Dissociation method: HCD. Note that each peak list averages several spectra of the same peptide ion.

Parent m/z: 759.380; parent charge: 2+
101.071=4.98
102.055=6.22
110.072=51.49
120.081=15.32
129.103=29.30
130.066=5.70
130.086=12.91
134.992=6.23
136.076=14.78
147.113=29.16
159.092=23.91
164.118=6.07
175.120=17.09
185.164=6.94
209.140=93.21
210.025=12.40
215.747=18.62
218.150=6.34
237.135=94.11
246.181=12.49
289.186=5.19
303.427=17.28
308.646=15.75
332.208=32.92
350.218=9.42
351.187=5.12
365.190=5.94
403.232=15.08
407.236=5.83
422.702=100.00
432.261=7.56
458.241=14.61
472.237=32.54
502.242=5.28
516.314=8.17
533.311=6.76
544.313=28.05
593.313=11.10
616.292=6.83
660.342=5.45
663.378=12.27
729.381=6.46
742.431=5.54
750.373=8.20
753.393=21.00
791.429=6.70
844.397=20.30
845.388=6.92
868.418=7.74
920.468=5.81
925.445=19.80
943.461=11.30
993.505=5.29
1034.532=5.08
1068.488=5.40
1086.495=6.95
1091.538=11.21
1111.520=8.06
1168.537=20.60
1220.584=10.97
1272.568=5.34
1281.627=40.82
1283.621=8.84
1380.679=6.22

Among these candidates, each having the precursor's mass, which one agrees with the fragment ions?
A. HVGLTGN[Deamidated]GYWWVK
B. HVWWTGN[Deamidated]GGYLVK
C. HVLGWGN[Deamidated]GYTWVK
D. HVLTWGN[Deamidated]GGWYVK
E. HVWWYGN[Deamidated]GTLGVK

Answer: C, HVLGWGN[Deamidated]GYTWVK. b and y ions with a match: 10 for A, 6 for B, 17 for C, 8 for D and 6 for E.

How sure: confident, 99%
What each peak is:
b2: 237.135
a2: 209.140
imm H: 110.072
y11: 1281.627
b3-H2O: 332.208
y1-H2O: 129.103
y1: 147.113
imm W: 159.092
y6: 753.393
y10: 1168.537
y8: 925.445
imm Y: 136.076
y1-NH3: 130.086
y2: 246.181
b5: 593.313
b3: 350.218
parent-H2O++: 750.373
y9: 1111.520
y7: 868.418
y3: 432.261
b10: 1086.495
y4: 533.311
y12: 1380.679
b4: 407.236
b10-H2O: 1068.488
b11: 1272.568